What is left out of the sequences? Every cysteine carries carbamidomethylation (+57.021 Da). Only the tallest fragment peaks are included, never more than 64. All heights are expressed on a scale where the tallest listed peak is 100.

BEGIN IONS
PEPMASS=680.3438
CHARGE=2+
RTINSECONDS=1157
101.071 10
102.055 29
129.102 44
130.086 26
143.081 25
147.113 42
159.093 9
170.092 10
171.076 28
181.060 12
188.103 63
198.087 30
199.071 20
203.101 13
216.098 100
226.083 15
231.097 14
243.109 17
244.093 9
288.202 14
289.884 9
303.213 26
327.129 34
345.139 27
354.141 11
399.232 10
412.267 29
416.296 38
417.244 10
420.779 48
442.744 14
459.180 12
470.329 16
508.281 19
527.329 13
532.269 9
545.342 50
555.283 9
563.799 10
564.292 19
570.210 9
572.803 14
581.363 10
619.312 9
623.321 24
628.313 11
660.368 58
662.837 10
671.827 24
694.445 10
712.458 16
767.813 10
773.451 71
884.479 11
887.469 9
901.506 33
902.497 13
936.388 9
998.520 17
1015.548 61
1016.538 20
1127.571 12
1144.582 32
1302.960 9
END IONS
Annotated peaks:
imm Q	101.071
imm E	102.055
y1-H2O	129.102
y1-NH3	130.086
y1	147.113
a2	188.103
b2-H2O	198.087
b2-NH3	199.071
internal-TE-CO	203.101
b2	216.098
internal-EN-H2O	226.083
internal-TE	231.097
internal-NQ	243.109
internal-EN	244.093
y2	303.213
b3-H2O	327.129
b3	345.139
internal-ELR	399.232
y3	416.296
y7-NH3²⁺	442.744
b4	459.180
y8²⁺	508.281
y4-H2O	527.329
y4	545.342
y9-H2O²⁺	563.799
y9-NH3²⁺	564.292
b5-NH3	570.210
y9²⁺	572.803
y10²⁺	623.321
y5	660.368
precursor-NH3²⁺	671.827
y6	773.451
y7-NH3	884.479
y7	901.506
y8-NH3	998.520
y8	1015.548
y9-NH3	1127.571
y9	1144.582
Peptide call: NTENQLDELRK
P(correct): 99%
Precursor error: -4.4 ppm | Matched intensity: 74% | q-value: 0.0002 | Protein's organism: Salmo salar | Measured neutral mass: 1358.673 Da | Order not shown by the fragments: none

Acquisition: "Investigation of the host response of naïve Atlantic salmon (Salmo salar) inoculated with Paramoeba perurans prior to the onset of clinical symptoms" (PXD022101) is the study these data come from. Material from Salmo salar was analysed. The sample: material: blood serum. The proteins had been digested by trypsin. Instrument: Q Exactive (fragmentation by HCD).